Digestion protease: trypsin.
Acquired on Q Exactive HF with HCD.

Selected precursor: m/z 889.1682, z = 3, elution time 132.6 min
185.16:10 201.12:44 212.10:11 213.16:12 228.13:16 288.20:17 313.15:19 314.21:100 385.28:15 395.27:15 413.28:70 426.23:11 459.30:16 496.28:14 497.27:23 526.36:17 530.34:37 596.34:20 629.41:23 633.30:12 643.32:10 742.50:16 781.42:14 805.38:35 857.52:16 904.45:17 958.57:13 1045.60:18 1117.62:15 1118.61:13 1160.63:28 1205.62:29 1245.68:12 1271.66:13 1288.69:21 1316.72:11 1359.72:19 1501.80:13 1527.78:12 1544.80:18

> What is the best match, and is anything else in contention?
  SLLVIPNTLAVNAAQDSTDLVAK[Carbamyl]LR, 0.90

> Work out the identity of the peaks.
288.20 → y(2)
459.30 → y(3)
530.34 → y(4)
629.41 → y(5)
742.50 → y(6)
857.52 → y(7)
958.57 → y(8)
1045.60 → y(9)
1160.63 → y(10)
1288.69 → y(11)
1359.72 → y(12)
1544.80 → y(14)
201.12 → b(2)
314.21 → b(3)
413.28 → b(4)
526.36 → b(5)
1271.66 → y(11)-NH3
1527.78 → y(14)-NH3
1118.61 → y(21)-NH3(2+)
395.27 → b(4)-H2O
385.28 → a(4)
185.16 → int LV-CO
212.10 → int PN
213.16 → int LV
313.15 → int PNT
426.23 → int IPNT
497.27 → int PNTLA
596.34 → int PNTLAV